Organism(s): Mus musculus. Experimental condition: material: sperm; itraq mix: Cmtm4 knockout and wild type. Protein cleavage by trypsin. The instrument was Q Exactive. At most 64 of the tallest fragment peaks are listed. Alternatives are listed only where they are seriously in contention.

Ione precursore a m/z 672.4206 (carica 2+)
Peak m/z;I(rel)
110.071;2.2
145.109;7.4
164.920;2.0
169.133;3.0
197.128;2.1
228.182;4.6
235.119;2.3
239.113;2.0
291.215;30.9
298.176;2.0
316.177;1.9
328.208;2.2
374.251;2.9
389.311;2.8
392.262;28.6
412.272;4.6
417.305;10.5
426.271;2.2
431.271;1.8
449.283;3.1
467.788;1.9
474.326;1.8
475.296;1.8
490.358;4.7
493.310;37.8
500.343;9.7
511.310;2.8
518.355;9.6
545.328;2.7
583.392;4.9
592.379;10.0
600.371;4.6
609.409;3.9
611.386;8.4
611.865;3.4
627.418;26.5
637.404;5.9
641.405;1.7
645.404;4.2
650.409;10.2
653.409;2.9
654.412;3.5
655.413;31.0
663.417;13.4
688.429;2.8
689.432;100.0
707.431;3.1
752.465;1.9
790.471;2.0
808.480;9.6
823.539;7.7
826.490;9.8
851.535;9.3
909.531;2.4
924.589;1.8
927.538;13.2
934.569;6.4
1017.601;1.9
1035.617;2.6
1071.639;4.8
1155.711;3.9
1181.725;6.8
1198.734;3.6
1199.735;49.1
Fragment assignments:
291.215 y1 +K(itraq4)
392.262 y2 +T
493.310 y3 +T
592.379 y4 +V
689.432 y5 +P
826.490 y6 +H
927.538 y7 +T
417.305 b1 +(itraq4)-K(itraq4)
518.355 b2 +T
655.413 b3 +H
752.465 b4 +P
851.535 b5 +V
426.271 b5^2
374.251 y2-18
475.296 y3-18
808.480 y6-18
909.531 y7-18
500.343 b2-18
637.404 b3-18
934.569 b6-18
467.788 b6-18^2
1035.617 b7-18
389.311 a1
490.358 a2
627.418 a3
823.539 a5
663.417 precursor-18^2
169.133 PV-28 internal
197.128 PV internal
235.119 HP internal
239.113 TH internal
298.176 PVT internal
110.071 immonium H
145.109 cleaved tag
Call: (itraq4)-K(itraq4)THPVTTK(itraq4) [99%]
Formula: C52[13C]9H106N15[15N]3O15
Explained intensity: 73%
Bond coverage: 7 of 7
Protein match: L-lactate dehydrogenase (Ldhal6b, Q8BVP2)
Location: 319-326
Taxon: Mus musculus
Precursor neutral mass: 1342.827 Da
Order not fixed by the main ion series: none